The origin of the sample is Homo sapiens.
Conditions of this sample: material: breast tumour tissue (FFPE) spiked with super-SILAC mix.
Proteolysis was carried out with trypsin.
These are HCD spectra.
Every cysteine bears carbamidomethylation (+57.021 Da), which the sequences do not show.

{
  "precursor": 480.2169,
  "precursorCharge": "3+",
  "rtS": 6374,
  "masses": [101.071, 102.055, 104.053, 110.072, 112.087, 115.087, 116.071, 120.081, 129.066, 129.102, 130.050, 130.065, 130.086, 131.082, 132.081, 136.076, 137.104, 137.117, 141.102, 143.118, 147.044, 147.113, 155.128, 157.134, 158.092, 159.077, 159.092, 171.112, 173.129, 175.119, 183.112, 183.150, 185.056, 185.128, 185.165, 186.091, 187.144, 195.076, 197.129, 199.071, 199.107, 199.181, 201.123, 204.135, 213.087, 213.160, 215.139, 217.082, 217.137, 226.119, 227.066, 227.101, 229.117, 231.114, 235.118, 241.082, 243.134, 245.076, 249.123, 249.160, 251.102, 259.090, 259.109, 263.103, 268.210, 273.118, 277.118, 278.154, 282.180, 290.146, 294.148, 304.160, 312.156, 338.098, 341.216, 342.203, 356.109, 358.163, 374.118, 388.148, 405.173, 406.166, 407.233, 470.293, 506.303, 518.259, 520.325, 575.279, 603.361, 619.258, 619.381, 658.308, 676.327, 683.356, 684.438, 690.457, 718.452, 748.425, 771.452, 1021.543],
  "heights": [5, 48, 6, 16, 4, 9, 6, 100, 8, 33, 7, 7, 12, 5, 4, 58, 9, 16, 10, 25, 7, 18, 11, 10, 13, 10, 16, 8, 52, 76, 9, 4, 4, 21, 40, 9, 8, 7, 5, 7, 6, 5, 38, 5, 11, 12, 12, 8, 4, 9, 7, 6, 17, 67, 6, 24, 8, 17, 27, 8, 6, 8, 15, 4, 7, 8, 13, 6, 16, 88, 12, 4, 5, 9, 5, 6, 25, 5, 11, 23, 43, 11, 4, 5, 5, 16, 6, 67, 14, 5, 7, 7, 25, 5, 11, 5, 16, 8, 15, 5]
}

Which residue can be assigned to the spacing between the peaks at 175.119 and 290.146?
The gap comes to 115.027. The residue that fits is aspartate (D), residue mass 115.027.

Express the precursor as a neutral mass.
The calculation (m/z − 1.00728) × 3 returns 1437.629 Da.

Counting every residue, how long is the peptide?
Number of residues: 12.

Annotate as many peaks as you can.
  175.119 y1
  290.146 y2
  405.173 y3
  518.259 y4
  575.279 y5
  676.327 y6
  277.118 b2
  158.092 y1-NH3
  273.118 y2-NH3
  259.109 b2-H2O
  388.148 b3-H2O
  102.055 a1
  249.123 a2
  356.109 int EED-H2O
  358.163 int EDL
  374.118 int EED
  112.087 R-NH3 immonium
  120.081 F immonium

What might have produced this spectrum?
EFEEDLTGIDDR
How sure: 0.99

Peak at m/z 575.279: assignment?
m/z 575.279 is assigned as y5, that is, the last 5 residues (GIDDR), charge 1+.

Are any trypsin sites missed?
Zero missed sites.

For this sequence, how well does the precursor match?
The error is +2.0 ppm relative to the theoretical m/z of 480.2159.

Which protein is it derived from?
Retinol-binding protein 1 (RBP1, P09455), residues 70 to 81.